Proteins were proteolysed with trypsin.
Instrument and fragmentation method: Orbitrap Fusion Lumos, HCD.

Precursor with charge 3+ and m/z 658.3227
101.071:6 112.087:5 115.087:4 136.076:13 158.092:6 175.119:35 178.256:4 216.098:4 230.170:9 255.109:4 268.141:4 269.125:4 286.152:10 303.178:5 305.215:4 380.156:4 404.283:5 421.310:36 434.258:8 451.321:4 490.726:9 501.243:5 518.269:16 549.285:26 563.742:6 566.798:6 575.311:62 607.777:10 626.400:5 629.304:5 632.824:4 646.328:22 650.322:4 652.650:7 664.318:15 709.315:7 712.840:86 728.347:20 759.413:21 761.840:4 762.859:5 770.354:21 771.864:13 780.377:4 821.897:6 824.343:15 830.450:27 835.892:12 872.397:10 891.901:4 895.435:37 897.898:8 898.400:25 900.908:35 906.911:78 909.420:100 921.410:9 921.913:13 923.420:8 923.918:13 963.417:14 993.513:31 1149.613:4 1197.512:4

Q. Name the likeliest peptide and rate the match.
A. [TMTpro]-EDC[Carbamidomethyl]DRYALQSQQR
How sure: 99%
Runners-up: none

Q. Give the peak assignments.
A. 175.119: y1, 303.178: y2, 518.269: y4, 646.328: y5, 759.413: y6, 830.450: y7, 993.513: y8, 1149.613: y9, 575.311: y9²⁺, 632.824: y10²⁺, 712.840: y11²⁺, 770.354: y12²⁺, 434.258: b1, 549.285: b2, 709.315: b3, 824.343: b4, 490.726: b5²⁺, 607.777: b7²⁺, 664.318: b8²⁺, 728.347: b9²⁺, 771.864: b10²⁺, 835.892: b11²⁺, 158.092: y1-NH3, 286.152: y2-NH3, 501.243: y4-NH3, 629.304: y5-NH3, 566.798: y9-NH3²⁺, 761.840: y12-NH3²⁺, 963.417: b5-NH3, 563.742: b6-NH3²⁺, 1197.512: b7-NH3, 762.859: b10-H2O²⁺, 652.650: p-NH3³⁺, 216.098: internal-QS, 101.071: Imm-Q, 112.087: Imm-R-NH3, 136.076: Imm-Y, 305.215: tag ion

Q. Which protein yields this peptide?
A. 3-ketoacyl-CoA thiolase, mitochondrial (Acaa2, Q8BWT1), residues 177 to 189.